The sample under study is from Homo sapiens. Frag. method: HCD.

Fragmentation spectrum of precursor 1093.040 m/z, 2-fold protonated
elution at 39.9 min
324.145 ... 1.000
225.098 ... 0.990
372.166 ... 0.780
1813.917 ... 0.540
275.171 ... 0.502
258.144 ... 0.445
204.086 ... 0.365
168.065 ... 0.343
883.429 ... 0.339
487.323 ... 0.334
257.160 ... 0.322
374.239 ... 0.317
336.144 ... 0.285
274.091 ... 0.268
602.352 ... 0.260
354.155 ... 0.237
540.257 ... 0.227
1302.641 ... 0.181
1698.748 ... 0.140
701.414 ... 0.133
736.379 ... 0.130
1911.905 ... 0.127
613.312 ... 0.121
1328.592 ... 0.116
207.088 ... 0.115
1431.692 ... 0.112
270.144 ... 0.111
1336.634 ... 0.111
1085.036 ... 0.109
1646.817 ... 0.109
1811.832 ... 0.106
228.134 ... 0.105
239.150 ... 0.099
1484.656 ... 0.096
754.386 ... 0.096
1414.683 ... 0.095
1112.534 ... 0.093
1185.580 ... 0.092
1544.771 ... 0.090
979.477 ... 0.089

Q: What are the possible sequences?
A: {"HSFPATLETQEQDVDLVQK": "99%"}

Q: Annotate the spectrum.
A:
m/z 225.098: b2
m/z 372.166: b3
m/z 1813.917: y16
m/z 275.171: y2
m/z 258.144: y2-NH3
m/z 883.429: b8
m/z 487.323: y4
m/z 257.160: y2-H2O
m/z 374.239: y3
m/z 602.352: y5
m/z 354.155: b3-H2O
m/z 540.257: b5
m/z 1302.641: y11
m/z 1698.748: b15
m/z 701.414: y6
m/z 736.379: b7-H2O
m/z 207.088: b2-H2O
m/z 1431.692: y12
m/z 270.144: int PAT
m/z 1811.832: b16
m/z 228.134: int VQ
m/z 1484.656: b13
m/z 754.386: b7
m/z 1414.683: y12-NH3
m/z 1112.534: b10
m/z 1544.771: y13

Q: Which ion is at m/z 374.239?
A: For m/z 374.239, the assignment is y3: the last 3 residues (VQK), charge 1+.